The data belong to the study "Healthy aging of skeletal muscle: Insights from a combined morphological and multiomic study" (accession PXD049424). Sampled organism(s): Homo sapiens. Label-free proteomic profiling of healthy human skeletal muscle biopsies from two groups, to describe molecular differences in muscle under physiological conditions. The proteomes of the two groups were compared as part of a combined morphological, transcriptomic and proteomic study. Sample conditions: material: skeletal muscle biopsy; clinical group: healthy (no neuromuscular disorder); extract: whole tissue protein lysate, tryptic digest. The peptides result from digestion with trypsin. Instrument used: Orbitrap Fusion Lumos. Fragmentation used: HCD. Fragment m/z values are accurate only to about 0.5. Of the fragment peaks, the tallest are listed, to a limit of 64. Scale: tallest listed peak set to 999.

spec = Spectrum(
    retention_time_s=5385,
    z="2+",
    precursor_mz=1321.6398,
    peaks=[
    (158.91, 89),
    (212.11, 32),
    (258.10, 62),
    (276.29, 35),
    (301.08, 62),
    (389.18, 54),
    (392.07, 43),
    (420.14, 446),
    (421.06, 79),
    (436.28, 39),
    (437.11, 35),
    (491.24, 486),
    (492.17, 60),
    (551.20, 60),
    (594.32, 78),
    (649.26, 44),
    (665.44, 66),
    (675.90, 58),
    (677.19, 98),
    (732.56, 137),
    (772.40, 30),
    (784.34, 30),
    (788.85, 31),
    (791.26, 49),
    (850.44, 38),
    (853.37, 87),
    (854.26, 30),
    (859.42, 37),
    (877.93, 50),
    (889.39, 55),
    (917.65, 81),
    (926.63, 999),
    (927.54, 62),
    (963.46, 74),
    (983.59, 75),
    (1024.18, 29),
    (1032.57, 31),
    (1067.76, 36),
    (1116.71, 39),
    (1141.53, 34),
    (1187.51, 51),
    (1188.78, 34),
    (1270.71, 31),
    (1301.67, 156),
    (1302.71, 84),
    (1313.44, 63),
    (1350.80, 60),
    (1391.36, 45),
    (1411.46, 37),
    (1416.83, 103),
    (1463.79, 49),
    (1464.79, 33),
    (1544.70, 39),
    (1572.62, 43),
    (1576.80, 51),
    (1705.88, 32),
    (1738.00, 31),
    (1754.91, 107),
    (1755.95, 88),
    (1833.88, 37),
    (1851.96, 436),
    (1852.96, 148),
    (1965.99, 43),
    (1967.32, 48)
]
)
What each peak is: y2 (276.29) | y3 (389.18) | y5 (665.44) | y7 (889.39) | y9 (1116.71) | y10 (1187.51) | y12 (1301.67) | y13 (1416.83) | y14 (1544.70) | y16 (1754.91) | y16 2+ (877.93) | y17 (1851.96) | y17 2+ (926.63) | y18 (1965.99) | y18 2+ (983.59) | b3 (420.14) | b4 (491.24) | b5 (677.19) | b6 (791.26) | y2-H2O (258.10) | y16-NH3 (1738.00) | y17-H2O (1833.88) | y17-H2O 2+ (917.65) | a3 (392.07) | a5 (649.26) | imm W (158.91) | b3 iso1 (421.06) | b4 iso1 (492.17) | y12 iso1 (1302.71) | y16 iso1 (1755.95) | y17 iso1 (1852.96)
Sequence: C[Pyro-carbamidomethyl]YLAWNPPLQDGGANISHYIIEK (leaning)